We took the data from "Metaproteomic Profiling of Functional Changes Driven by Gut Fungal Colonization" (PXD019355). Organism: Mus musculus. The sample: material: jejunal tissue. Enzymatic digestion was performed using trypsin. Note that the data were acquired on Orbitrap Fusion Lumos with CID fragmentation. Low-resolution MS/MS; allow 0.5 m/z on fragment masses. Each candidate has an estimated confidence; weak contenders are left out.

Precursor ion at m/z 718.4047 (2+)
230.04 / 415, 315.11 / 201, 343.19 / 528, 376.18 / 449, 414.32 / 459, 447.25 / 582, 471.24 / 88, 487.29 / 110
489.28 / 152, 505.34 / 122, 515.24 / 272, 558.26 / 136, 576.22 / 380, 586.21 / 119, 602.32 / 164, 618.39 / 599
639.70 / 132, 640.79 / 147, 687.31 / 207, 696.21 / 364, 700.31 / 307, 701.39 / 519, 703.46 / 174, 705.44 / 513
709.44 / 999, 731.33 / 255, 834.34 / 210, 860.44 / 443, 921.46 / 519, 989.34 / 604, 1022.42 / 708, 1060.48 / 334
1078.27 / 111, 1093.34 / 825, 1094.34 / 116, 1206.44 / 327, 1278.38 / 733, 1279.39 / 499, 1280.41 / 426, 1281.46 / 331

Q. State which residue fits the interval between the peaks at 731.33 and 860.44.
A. They sit 129.11 apart, and that matches glutamate (E) (residue mass 129.04).

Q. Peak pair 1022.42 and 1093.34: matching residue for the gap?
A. The spacing of 70.92 matches alanine (A), whose residue mass is 71.04.

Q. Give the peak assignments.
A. 315.11 is a1, 343.19 is b1, 376.18 is y1, 414.32 is b2, 447.25 is y2, 487.29 is a3, 515.24 is b3, 558.26 is y3-H2O, 576.22 is y3, 602.32 is b4, 687.31 is y4-H2O, 705.44 is y4, 709.44 is precursor-H2O++, 731.33 is b5, 834.34 is y5, 860.44 is b6, 921.46 is y6, 989.34 is b7, 1022.42 is y7, 1060.48 is b8, 1093.34 is y8, 1094.34 is y8 13C

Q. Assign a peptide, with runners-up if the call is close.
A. [TMT6plex]-LATSEEEAK[TMT6plex] (0.99)